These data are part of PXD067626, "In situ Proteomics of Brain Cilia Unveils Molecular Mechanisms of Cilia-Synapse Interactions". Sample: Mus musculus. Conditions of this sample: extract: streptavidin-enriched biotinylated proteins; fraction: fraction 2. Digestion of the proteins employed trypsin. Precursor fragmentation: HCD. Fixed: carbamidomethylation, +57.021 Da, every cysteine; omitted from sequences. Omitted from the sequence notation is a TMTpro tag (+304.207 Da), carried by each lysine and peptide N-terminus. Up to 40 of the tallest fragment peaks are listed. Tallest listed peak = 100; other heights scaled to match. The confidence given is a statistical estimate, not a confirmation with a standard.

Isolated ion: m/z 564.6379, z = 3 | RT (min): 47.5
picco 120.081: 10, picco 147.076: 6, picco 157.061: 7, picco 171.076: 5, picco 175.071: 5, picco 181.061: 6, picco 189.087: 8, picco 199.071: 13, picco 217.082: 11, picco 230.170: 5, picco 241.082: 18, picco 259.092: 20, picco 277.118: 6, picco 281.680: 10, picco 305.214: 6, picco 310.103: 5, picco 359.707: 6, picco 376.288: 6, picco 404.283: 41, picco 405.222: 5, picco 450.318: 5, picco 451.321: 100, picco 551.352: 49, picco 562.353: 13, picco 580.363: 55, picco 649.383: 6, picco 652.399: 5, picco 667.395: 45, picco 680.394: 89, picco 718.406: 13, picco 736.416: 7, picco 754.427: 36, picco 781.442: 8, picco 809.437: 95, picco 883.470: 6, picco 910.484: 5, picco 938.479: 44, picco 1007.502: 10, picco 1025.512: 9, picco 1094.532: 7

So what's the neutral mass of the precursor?
Take the m/z, subtract 1.00728, multiply what remains by 3, and you get 1690.892 Da.

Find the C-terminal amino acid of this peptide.
Lysine, K.

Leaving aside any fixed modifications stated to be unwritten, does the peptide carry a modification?
None to report.

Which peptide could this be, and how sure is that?
VFEEESSEK [very strong]

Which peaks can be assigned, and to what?
y1 = 451.321; b4 = 809.437; b3 = 680.394; y2 = 580.363; b2 = 551.352; y3 = 667.395; b5 = 938.479; b1 = 404.283; y4 = 754.427; internal-EE = 259.092; internal-EE-H2O = 241.082; y2-H2O = 562.353; internal-ES-H2O = 199.071; internal-ES = 217.082; imm(F) = 120.081; b6-H2O = 1007.502; y2-H2O^2 = 281.680; b6 = 1025.512; internal-ES-CO = 189.087; a4 = 781.442; internal-SS-H2O = 157.061; b7-H2O = 1094.532; y4-H2O = 736.416; internal-FE = 277.118; a1 = 376.288; y3-H2O = 649.383; tag ion = 305.214; y5 = 883.470; internal-SS-CO = 147.076; a5 = 910.484; internal-SS = 175.071; a3 = 652.399

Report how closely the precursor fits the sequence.
The error is +0.5 ppm, given a calculated m/z of 564.6376.

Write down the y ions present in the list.
y1, y2, y3, y4 and y5.